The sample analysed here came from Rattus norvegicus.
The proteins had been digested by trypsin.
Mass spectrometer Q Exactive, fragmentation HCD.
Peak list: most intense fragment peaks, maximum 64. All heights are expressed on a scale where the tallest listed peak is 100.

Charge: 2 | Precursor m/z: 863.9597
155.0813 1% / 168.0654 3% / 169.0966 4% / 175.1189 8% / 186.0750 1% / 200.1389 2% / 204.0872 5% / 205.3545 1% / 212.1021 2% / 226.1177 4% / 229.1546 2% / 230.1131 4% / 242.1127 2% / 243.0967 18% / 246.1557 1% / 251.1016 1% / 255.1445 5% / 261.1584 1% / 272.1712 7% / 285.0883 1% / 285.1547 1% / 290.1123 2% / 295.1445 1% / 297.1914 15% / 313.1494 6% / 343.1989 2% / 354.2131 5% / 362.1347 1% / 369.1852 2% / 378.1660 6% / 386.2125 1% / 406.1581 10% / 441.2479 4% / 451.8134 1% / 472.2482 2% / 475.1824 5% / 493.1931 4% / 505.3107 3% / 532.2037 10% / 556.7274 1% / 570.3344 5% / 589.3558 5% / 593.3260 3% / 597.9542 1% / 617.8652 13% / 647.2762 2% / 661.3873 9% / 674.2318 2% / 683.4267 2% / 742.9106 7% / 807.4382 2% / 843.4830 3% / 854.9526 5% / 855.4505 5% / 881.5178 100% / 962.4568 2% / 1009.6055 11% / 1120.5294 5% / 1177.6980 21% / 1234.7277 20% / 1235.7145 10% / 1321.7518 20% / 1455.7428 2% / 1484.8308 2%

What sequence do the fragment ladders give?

Precursor at m/z 863.9597 and 2+, hence neutral mass 1725.905 Da.

Beginning at water plus a proton (19.018), read the y ions from the C-terminus:
y1 175.1189: +156.1011 = R
y2 272.1712: +97.0523 = P
y3 386.2125: +114.0413 = N
y5 570.3344: +184.1219 = a gap that may be A + L/I (this step gives no order)
y6 683.4267: +113.0923 = L/I
y8 881.5178: +198.0911 = a gap that may be P + T (this step gives no order)
y9 1009.6055: +128.0877 = K
y11 1177.6980: +168.0925 = a gap that may be A + P (this step gives no order)
y12 1234.7277: +57.0297 = G
y13 1321.7518: +87.0241 = S
y14 1484.8308: +163.0790 = Y
How far from the last y ion to MH+? 242.08 = a gap, left open

b ladder, read from the N-terminal end, beginning with a proton (1.007):
b2 243.0967: +242.0894 = a gap that may be N + Q (this step gives no order)
b3 406.1581: +163.0614 = Y
b4 493.1931: +87.0350 = S
b6 647.2762: +154.0831 = a gap that may be G + P (this step gives no order)
b ion 1455.7428: +808.4666 = a gap, left open
What is left from the last b ion to MH+ less water: 253.16 = a gap that may be P + R (this step gives no order)

The complement of y 1177.6980 lies 97.05 from b 647.2762: P
The complement of y 1009.6055 lies 71.04 from b 647.2762: A

What the steps support is {242.0894}YSGPAK{198.0911}L{184.1219}NPR; they leave the rest open. L is written for L/I.

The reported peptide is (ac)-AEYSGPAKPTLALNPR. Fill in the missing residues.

(ac)-AE accounts for the 242.0894 gap (calc. 242.090).
PT accounts for the 198.0911 gap (calc. 198.100).
AL accounts for the 184.1219 gap (calc. 184.121).
Peptide mass: 1725.905 Da (calculated).

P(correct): 99%
Assignments:
m/z 155.08: int(GP)
m/z 169.10: int(PA)
m/z 175.12: y(1)
m/z 200.14: int(AK)
m/z 212.10: int(NP)
m/z 226.12: int(GPA)
m/z 242.11: int(SGP)
m/z 243.10: b(2)
m/z 251.10: int(YS)
m/z 255.14: y(2)-NH3
m/z 272.17: y(2)
m/z 297.19: int(PAK)
m/z 313.15: int(SGPA)
m/z 354.21: int(GPAK)
m/z 369.19: y(3)-NH3
m/z 378.17: a(3)
m/z 386.21: y(3)
m/z 406.16: b(3)
m/z 475.18: b(4)-H2O
m/z 493.19: b(4)
m/z 505.31: y(9)++
m/z 532.20: b(5)-H2O
m/z 570.33: y(5)
m/z 589.36: y(11)++
m/z 617.87: y(12)++
m/z 647.28: b(6)
m/z 661.39: y(13)++
m/z 683.43: y(6)
m/z 742.91: y(14)++
m/z 807.44: y(15)++
m/z 854.95: prec-H2O++
m/z 855.45: prec-NH3++
m/z 881.52: y(8)
m/z 1009.61: y(9)
m/z 1177.70: y(11)
m/z 1234.73: y(12)
m/z 1321.75: y(13)
m/z 1455.74: b(14)
m/z 1484.83: y(14)